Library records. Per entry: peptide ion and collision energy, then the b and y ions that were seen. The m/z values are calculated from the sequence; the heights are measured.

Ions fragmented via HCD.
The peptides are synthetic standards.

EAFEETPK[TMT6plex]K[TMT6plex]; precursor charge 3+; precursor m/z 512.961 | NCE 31
201.09:14% (b2),348.16:4% (b3),367.27:3% (y2++),376.28:9% (y1),
415.80:100% (y3++),466.32:67% (y4++),530.84:91% (y5++),595.36:70% (y6++),
668.90:43% (y7++),704.42:4% (y8++),830.59:1% (y3)

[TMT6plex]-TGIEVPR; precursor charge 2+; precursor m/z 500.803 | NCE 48
175.12:67% (y1),272.17:59% (y2),331.22:16% (b1),371.24:40% (y3),
388.24:65% (b2),500.28:6% (y4),501.32:79% (b3),613.37:2% (y5),
630.37:100% (b4),670.39:11% (y6),729.43:5% (b5)

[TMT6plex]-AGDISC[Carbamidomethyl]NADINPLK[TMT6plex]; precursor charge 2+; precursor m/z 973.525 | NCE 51
301.21:16% (b1),358.23:12% (b2),376.28:16% (y1),473.26:100% (b3),
489.36:4% (y2),586.34:8% (b4),586.41:3% (y3),673.37:6% (b5),
833.40:2% (b6),947.45:2% (b7),1133.51:2% (b9)

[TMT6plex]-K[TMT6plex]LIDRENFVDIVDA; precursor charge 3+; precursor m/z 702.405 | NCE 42
205.08:23% (y2),294.22:8% (b1++),304.15:1% (y3),350.76:8% (b2++),
407.30:4% (b3++),464.82:22% (b4++),542.87:4% (b5++),587.43:9% (b1),
607.39:5% (b6++),664.41:15% (b7++),700.51:3% (b2),737.94:15% (b8++),
787.48:11% (b9++),813.60:2% (b3),844.99:100% (b10++),928.62:10% (b4)

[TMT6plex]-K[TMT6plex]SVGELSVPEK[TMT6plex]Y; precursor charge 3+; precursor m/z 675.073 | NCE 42
182.08:1% (y1),294.22:5% (b1++),337.73:13% (b2++),383.22:8% (y4++),
387.27:10% (b3++),415.78:16% (b4++),480.30:100% (b5++),536.84:33% (b6++),
539.34:31% (y2),580.36:30% (b7++),587.43:11% (b1),629.89:2% (b8++),
668.38:16% (y3),674.46:5% (b2),765.43:57% (y4),773.53:3% (b3),
830.55:4% (b4),864.50:4% (y5),951.53:3% (y6),959.59:12% (b5),
1064.62:1% (y7),1072.68:5% (b6),1159.71:7% (b7)

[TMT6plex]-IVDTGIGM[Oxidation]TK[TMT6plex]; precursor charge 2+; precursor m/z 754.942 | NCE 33
343.25:82% (b1),376.28:43% (y1),442.32:40% (b2),477.32:18% (y2),
557.35:100% (b3),624.36:3% (y3),658.40:18% (b4),681.38:18% (y4),
715.42:22% (b5),794.46:3% (y5),828.50:19% (b6),851.49:7% (y6),
885.52:7% (b7),952.53:19% (y7),1032.56:2% (b8),1067.56:10% (y8),
1133.61:2% (b9),1166.63:12% (y9)

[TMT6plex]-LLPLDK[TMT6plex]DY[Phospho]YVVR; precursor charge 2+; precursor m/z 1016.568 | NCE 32
175.12:30% (y1),274.19:6% (y2),343.25:66% (b1),373.26:3% (y3),
456.34:100% (b2),536.32:4% (y4),553.39:2% (b3),626.32:16% (y7++),
627.40:3% (b7++),666.48:8% (b4),683.83:2% (y8++),748.91:2% (b8++),
779.35:41% (y5),781.50:47% (b5),788.90:34% (y10++),830.44:3% (b9++),
845.44:24% (y11++),879.98:6% (b10++),894.38:4% (y6),929.51:11% (b11++),
1251.63:32% (y7),1253.79:18% (b7),1366.66:5% (y8),1496.82:3% (b8),
1576.80:35% (y10),1689.88:6% (y11),1758.95:3% (b10),1858.02:5% (b11)

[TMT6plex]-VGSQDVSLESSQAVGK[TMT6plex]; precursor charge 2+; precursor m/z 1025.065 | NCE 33
329.24:41% (b1),376.28:29% (y1),386.26:15% (b2),433.30:97% (y2),
473.29:12% (b3),532.37:38% (y3),601.35:18% (b4),603.40:32% (y4),
716.38:100% (b5),731.46:9% (y5),815.45:35% (b6),818.49:21% (y6),
902.48:32% (b7),905.53:35% (y7),1015.56:24% (b8),1034.57:26% (y8),
1144.60:35% (b9),1147.65:12% (y9),1231.64:9% (b10),1234.68:35% (y10),
1318.67:9% (b11),1333.75:24% (y11),1446.73:12% (b12),1448.78:12% (y12),
1517.76:18% (b13),1616.83:12% (b14),1663.87:3% (y14),1720.89:15% (y15)